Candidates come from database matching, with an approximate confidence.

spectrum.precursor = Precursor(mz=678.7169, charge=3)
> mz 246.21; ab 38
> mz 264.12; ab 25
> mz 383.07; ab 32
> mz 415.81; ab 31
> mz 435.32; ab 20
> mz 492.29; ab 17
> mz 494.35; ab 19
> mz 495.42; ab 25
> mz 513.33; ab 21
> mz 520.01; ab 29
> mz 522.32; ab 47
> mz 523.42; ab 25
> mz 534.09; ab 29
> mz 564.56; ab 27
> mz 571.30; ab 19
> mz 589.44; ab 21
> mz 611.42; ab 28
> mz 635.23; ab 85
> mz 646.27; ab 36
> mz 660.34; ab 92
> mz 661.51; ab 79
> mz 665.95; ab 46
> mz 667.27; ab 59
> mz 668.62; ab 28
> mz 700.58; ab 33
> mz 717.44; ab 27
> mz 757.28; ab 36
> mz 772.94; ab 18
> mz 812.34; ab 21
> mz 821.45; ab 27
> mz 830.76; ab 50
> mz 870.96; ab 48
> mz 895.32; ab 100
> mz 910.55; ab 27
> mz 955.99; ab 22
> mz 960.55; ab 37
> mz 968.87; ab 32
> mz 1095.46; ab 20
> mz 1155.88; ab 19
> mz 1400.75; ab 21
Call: [+26.0157]-PGIVELPTLEELKVDEVK
P(correct): 85%
Competing matches: none of these - 15%
Modified residues: an acetaldehyde adduct on the N-terminus
Precursor error: -0.4 ppm
Share of listed intensity explained: 39%
Bonds covered: 11 of 17
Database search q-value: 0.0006
Protein match: NADH dehydrogenase [ubiquinone] 1 alpha subcomplex subunit 8 (NDUFA8, P51970)
Protein positions: 2-19
Species: Homo sapiens
Precursor neutral mass: 2033.129 Da
Order not fixed by the main ion series: G2-I3, V4-E5, T8-E11, V17-K18
Identified fragments:
> mz 246.21; ab 38; ann y2
> mz 264.12; ab 25; ann ?
> mz 383.07; ab 32; ann ?
> mz 415.81; ab 31; ann y7++
> mz 435.32; ab 20; ann y11+++
> mz 492.29; ab 17; ann ?
> mz 494.35; ab 19; ann a5
> mz 495.42; ab 25; ann ?
> mz 513.33; ab 21; ann ?
> mz 520.01; ab 29; ann ?
> mz 522.32; ab 47; ann b5
> mz 523.42; ab 25; ann ?
> mz 534.09; ab 29; ann ?
> mz 564.56; ab 27; ann ?
> mz 571.30; ab 19; ann y5-H2O
> mz 589.44; ab 21; ann y5
> mz 611.42; ab 28; ann ?
> mz 635.23; ab 85; ann ?
> mz 646.27; ab 36; ann ?
> mz 660.34; ab 92; ann ?
> mz 661.51; ab 79; ann ?
> mz 665.95; ab 46; ann ?
> mz 667.27; ab 59; ann ?
> mz 668.62; ab 28; ann ?
> mz 700.58; ab 33; ann y12++
> mz 717.44; ab 27; ann y6
> mz 757.28; ab 36; ann y13++
> mz 772.94; ab 18; ann b14++
> mz 812.34; ab 21; ann ?
> mz 821.45; ab 27; ann y14++ or b15-H2O++
> mz 830.76; ab 50; ann b15++
> mz 870.96; ab 48; ann y15++
> mz 895.32; ab 100; ann b16++
> mz 910.55; ab 27; ann ?
> mz 955.99; ab 22; ann y17++
> mz 960.55; ab 37; ann ?
> mz 968.87; ab 32; ann ?
> mz 1095.46; ab 20; ann ?
> mz 1155.88; ab 19; ann ?
> mz 1400.75; ab 21; ann ?

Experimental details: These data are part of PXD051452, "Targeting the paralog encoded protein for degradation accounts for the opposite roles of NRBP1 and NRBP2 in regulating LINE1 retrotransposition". This sample is of Homo sapiens origin. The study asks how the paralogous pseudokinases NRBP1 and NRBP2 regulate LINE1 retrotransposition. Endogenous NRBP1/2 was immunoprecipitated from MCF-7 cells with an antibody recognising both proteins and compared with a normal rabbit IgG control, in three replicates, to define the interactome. Conditions of this sample: strain: MCF-7; material: cells; extract: immunoprecipitate, in-gel trypsin digest. Peptides were generated by digestion with trypsin. Fragments were measured at unit resolution, so match them within 0.5 m/z.